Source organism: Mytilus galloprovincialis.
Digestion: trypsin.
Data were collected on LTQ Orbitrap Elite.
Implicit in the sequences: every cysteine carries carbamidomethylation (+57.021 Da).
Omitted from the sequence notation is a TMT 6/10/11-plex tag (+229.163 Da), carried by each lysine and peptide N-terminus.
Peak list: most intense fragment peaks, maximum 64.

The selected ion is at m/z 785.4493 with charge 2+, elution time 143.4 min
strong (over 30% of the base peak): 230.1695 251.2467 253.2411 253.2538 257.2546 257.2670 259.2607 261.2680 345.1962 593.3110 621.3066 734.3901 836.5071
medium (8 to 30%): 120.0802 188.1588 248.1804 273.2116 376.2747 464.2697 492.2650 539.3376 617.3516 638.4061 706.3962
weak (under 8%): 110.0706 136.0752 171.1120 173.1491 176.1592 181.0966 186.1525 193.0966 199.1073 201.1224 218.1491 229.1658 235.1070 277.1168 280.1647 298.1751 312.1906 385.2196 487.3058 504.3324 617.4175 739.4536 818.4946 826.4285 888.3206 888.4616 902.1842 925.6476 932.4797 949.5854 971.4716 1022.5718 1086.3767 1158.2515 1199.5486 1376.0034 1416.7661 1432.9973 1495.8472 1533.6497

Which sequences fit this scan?
DFELPTVYK [confident, 99%]

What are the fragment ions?
120.0802 is imm(F), 136.0752 is imm(Y), 230.1695 is tag ion, 280.1647 is int(PTV-H2O), 298.1751 is int(PTV), 312.1906 is int(LPT), 345.1962 is b1, 376.2747 is y1, 464.2697 is a2, 492.2650 is b2, 539.3376 is y2, 593.3110 is a3, 621.3066 is b3, 638.4061 is y3, 706.3962 is a4, 734.3901 is b4, 739.4536 is y4, 818.4946 is y5-H2O, 836.5071 is y5, 949.5854 is y6

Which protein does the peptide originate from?
Thioredoxin domain-containing protein (MGAL_10B051243, A0A8B6EDP6), residues 241 to 249.

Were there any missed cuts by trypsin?
None present.

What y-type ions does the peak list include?
y1, y2, y3, y4, y5 and y6.